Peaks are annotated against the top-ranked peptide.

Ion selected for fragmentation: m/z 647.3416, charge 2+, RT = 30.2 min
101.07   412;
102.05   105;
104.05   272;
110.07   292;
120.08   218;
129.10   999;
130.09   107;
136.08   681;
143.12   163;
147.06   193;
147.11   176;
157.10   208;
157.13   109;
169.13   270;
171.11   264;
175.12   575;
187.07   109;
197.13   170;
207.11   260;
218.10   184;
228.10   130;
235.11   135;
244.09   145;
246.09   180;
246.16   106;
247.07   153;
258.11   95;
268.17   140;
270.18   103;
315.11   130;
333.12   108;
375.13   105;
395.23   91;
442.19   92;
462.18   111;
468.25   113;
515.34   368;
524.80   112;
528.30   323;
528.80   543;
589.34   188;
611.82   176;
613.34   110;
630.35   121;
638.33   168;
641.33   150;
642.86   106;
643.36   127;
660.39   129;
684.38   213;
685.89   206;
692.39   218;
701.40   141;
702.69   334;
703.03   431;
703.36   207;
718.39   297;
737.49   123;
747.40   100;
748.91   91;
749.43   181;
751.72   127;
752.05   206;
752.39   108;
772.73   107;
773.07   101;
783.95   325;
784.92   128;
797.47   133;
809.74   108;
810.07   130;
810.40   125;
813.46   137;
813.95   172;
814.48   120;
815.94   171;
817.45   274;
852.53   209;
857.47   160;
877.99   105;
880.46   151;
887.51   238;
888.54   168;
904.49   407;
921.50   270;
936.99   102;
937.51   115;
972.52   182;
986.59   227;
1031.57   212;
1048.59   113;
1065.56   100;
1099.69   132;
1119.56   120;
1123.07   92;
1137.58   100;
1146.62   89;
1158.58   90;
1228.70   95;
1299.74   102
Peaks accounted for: 175.12 y1; 515.34 y4; 120.08 F immonium; 684.38 y6-NH3; 1031.57 y9-NH3; 218.10 a2; 246.09 b2; 611.82 y10++; 638.33 p-H2O++; 701.40 y6; 797.47 y7-NH3; 315.11 b3-H2O; 814.48 y7; 1119.56 b10; 1048.59 y9; 524.80 y9++; 462.18 b4-H2O; 613.34 y5-NH3; 333.12 b3
First choice: AC(pam)SFLADLARR (0.90)
Elemental formula: C55H92N18O16S | Mass error: +2.1 ppm | Intensity explained: 18% | From protein: Small ribosomal subunit protein uS2 (rpsB, B2UPX6) | Order not shown by the fragments: A6-D7, L8-R10

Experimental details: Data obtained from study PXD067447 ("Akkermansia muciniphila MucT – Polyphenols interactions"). This sample is of Akkermansia muciniphila ATCC BAA-835 origin. The sample: strain: MucT (ATCC BAA-835); material: cells; medium: basal medium; treatment: vehicle control; time: 21 h. The protein sample was treated with trypsin for digestion. Instrument used: Orbitrap Exploris 480. Fragmentation used: HCD.